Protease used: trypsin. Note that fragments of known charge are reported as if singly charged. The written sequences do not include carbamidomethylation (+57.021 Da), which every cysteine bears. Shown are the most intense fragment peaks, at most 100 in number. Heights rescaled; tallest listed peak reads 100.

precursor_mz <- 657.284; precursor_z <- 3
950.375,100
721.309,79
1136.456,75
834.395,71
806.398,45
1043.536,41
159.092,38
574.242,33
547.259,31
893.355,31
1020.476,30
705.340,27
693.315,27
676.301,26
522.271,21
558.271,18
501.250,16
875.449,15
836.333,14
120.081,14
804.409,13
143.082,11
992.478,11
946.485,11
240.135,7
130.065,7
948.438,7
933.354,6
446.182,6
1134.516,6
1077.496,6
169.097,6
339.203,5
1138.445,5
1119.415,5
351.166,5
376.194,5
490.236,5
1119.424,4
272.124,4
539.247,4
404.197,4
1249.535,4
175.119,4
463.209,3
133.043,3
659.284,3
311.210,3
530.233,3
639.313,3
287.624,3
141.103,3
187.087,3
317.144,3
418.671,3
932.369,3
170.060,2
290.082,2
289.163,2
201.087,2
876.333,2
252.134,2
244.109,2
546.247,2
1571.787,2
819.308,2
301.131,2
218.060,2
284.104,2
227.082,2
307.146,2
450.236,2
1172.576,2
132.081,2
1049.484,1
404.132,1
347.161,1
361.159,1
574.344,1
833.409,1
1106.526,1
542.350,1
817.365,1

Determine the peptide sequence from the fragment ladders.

The precursor at m/z 657.284, charge 3+, has a neutral mass of 1968.830 Da.

Starting from water plus a proton (19.018), the y series reads from the C-terminus:
y1 175.119: +156.101 = R
y2 289.163: +114.044 = N
y3 376.194: +87.031 = S
y4 490.236: +114.042 = N
y5 547.259: +57.023 = G
y6 676.301: +129.042 = E
y7 836.333: +160.032 = C(+57.02)
y8 893.355: +57.022 = G
y9 950.375: +57.020 = G
y10 1136.456: +186.081 = W
y11 1249.535: +113.079 = L/I
From the last y ion to the whole peptide (MH+): 720.30 = a gap, left open

For the b series, read from the N-terminus and start from a proton (1.007):
b ion 446.182: +445.175 = a gap, left open
b ion 574.242: +128.060 = Q
b ion 721.309: +147.067 = F
b ion 834.395: +113.086 = L/I
b ion 1020.476: +186.081 = W
b ion 1077.496: +57.020 = G
b ion 1134.516: +57.020 = G

These steps get as far as [gap 445.175]QFLWGGCEGNSNR, leaving the gaps open. Read L as L or I.

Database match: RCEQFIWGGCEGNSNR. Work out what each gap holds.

The gap of 445.175 is RC(+57.02)E, calculated 445.174.
The whole peptide comes to 1968.832 Da, against 1968.830 measured.

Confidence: 99%
Fragment ions:
  175.119 y1
  289.163 y2
  376.194 y3
  490.236 y4
  547.259 y5
  676.301 y6
  836.333 y7
  418.671 y7++
  893.355 y8
  950.375 y9
  1136.456 y10
  1249.535 y11
  446.182 b3
  574.242 b4
  287.624 b4++
  721.309 b5
  361.159 b5++
  834.395 b6
  1020.476 b7
  1077.496 b8
  539.247 b8++
  1134.516 b9
  530.233 y5-NH3
  819.308 y7-NH3
  876.333 y8-NH3
  932.369 y9-H2O
  933.354 y9-NH3
  1119.424 y10-NH3
  817.365 b6-NH3
  546.247 a4
  693.315 a5
  806.398 a6
  992.478 a7
  1106.526 a9
  218.060 int(GC)
  244.109 int(WG)
  290.082 int(CE)
  301.131 int(WGG)
  120.081 imm F
  133.043 imm C(cam)
  159.092 imm W